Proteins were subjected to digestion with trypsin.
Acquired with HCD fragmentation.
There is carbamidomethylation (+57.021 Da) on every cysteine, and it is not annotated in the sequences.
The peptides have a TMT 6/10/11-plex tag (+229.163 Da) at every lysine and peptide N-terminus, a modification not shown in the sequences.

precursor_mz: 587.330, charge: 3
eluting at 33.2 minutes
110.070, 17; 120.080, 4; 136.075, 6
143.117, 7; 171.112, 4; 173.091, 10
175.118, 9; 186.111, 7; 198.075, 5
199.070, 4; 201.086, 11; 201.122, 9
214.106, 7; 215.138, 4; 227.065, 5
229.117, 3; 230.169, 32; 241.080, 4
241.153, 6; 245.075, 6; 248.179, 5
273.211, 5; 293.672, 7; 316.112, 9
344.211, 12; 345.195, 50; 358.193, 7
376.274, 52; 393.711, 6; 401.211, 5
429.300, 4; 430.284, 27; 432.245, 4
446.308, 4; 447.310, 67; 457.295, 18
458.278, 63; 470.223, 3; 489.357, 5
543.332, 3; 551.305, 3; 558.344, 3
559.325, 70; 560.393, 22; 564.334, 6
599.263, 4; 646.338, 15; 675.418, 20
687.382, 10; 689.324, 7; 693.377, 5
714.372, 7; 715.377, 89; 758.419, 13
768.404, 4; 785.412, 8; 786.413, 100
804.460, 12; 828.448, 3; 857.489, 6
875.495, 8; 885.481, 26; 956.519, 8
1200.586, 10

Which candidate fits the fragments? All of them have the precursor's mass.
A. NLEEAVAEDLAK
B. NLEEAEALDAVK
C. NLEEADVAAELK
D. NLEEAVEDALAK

Option A.

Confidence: 99%
Fragment matches: int(AV-CO) at 143.117, int(AV) at 171.112, int(EA-CO) at 173.091, int(EA) at 201.086, int(DL-CO) at 201.122, int(ED-H2O) at 227.065, int(DL) at 229.117, cleaved tag at 230.169, int(ED) at 245.075, int(AED) at 316.112, b1 at 344.211, y1 at 376.274, a2 at 429.300, y2-NH3 at 430.284, y2 at 447.310, b2 at 457.295, a3 at 558.344, y3 at 560.393, y4 at 675.418, a4 at 687.382, b4 at 715.377, a5 at 758.419, b5-H2O at 768.404, b5 at 786.413, y5 at 804.460, y6-H2O at 857.489, y6 at 875.495, b6 at 885.481, b7 at 956.519, b9 at 1200.586